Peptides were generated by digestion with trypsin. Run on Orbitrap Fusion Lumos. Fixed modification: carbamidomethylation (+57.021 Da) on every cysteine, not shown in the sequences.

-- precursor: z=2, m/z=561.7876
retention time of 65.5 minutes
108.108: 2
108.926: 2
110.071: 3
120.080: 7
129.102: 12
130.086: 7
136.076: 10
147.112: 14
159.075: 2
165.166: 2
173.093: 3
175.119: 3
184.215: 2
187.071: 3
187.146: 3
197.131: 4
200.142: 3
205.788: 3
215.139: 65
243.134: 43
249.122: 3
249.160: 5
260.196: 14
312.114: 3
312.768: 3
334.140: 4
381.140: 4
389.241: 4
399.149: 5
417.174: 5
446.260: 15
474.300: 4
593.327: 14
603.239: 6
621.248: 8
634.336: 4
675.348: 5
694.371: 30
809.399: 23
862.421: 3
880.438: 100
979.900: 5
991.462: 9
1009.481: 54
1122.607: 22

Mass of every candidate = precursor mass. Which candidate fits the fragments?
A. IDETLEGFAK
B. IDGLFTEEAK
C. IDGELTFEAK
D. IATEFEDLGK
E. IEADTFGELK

Option E, IEADTFGELK. Tally of matched b and y ions: 2 for A, 2 for B, 2 for C, 2 for D and 10 for E.

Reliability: very high, 99%
Annotation: 120.080 is imm. F; 129.102 is y1-H2O; 130.086 is y1-NH3; 147.112 is y1; 159.075 is internal AD-CO; 187.071 is internal AD; 215.139 is a2; 243.134 is b2; 249.122 is internal TF; 260.196 is y2; 334.140 is internal FGE; 389.241 is y3; 446.260 is y4; 593.327 is y5; 694.371 is y6; 809.399 is y7; 862.421 is y8-H2O; 880.438 is y8; 991.462 is y9-H2O; 1009.481 is y9